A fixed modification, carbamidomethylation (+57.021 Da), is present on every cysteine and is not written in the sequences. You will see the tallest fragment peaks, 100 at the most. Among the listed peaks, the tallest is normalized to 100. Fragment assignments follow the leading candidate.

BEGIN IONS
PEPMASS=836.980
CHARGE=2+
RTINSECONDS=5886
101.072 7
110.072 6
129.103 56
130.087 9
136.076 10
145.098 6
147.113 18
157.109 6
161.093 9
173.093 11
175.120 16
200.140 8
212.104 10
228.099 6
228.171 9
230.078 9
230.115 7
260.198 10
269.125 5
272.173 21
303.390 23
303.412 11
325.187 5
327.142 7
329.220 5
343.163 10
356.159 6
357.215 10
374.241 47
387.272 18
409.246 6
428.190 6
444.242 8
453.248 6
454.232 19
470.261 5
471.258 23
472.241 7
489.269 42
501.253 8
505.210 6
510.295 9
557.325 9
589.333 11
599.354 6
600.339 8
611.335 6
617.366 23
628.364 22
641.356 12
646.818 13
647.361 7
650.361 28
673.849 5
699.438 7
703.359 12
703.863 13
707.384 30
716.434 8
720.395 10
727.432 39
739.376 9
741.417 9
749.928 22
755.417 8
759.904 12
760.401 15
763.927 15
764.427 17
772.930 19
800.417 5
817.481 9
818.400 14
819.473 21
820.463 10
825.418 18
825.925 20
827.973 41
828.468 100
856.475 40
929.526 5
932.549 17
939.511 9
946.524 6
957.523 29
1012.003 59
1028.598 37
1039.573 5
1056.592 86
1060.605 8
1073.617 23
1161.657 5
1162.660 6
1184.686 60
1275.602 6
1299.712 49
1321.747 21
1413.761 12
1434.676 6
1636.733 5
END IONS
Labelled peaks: y1 = 147.11, y2 = 260.20, y3 = 374.24, y4 = 489.27, y5 = 617.37, y6 = 716.43, y7 = 817.48, y7(2+) = 409.25, y8 = 946.52, b4 = 444.24, b5 = 557.33, b6 = 628.36, b7 = 727.43, b8 = 856.48, b9 = 957.52, b10 = 1056.59, b11 = 1184.69, b12 = 1299.71, b12(2+) = 650.36, b13 = 1413.76, b13(2+) = 707.38, b14(2+) = 763.93, y1-18 = 129.10, y1-17 = 130.09, y3-17 = 357.22, y4-18 = 471.26, y4-17 = 472.24, y5-18 = 599.35, y5-17 = 600.34, y14-18(2+) = 749.93, b6-17 = 611.34, b9-18 = 939.51, b9-18(2+) = 470.26, b10-17 = 1039.57, b12-18(2+) = 641.36, b14-17(2+) = 755.42, a7 = 699.44, a9 = 929.53, a10 = 1028.60, parent-18(2+) = 827.97, parent-17(2+) = 828.47, int(VK) = 228.17, int(DN) = 230.08, int(TVK) = 329.22, int(DNL) = 343.16, b14(2+) M+1 = 764.43
Suggested sequence: RGVMLAVETVKDNLK (99%)
Monoisotopic mass: 1671.9342 Da; Bonds covered: 11 of 14; Organism: Drosophila melanogaster; Observed mass: 1671.945 Da

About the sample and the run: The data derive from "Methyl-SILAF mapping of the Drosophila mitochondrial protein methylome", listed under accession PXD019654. The sample was prepared from Drosophila melanogaster. Proteolysis: trypsin. Fragmentation = HCD.